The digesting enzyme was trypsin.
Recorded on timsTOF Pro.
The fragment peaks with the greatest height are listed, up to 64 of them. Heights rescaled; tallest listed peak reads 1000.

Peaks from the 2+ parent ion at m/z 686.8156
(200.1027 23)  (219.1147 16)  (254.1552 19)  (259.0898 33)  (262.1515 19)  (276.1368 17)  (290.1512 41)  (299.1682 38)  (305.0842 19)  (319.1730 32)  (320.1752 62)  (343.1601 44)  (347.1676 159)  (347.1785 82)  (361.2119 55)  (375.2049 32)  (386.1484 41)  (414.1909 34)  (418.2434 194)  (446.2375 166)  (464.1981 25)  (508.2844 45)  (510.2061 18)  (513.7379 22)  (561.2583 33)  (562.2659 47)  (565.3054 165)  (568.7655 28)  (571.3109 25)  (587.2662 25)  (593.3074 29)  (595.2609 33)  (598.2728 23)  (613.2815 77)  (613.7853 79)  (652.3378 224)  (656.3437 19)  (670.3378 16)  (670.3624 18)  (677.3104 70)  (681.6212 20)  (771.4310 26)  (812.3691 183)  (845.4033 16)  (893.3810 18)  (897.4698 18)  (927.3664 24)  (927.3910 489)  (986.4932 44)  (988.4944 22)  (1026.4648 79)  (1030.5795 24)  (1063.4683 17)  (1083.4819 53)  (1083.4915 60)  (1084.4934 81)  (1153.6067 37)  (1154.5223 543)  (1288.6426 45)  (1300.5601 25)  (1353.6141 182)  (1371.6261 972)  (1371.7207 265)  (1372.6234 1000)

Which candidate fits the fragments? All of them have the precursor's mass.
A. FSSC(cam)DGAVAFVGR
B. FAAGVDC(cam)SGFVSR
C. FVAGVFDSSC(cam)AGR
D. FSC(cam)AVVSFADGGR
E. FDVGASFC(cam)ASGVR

Option B: FAAGVDC(cam)SGFVSR. How many b and y ions match? 2 for A, 17 for B, 2 for C, 2 for D and 2 for E.

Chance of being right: 0.99
Assignments:
262.1515 y2
361.2119 y3
508.2844 y4
565.3054 y5
652.3378 y6
812.3691 y7
927.3910 y8
464.1981 y8^2
1026.4648 y9
513.7379 y9^2
1083.4915 y10
1154.5223 y11
613.2815 y12^2
219.1147 b2
290.1512 b3
347.1676 b4
446.2375 b5
561.2583 b6
568.7655 y11-H2O^2
319.1730 a4
418.2434 a5
1372.6234 precursor
200.1027 AAG internal
299.1682 AAGV internal
343.1601 AGVD internal
613.7853 y12^2 iso1
1084.4934 y10 iso1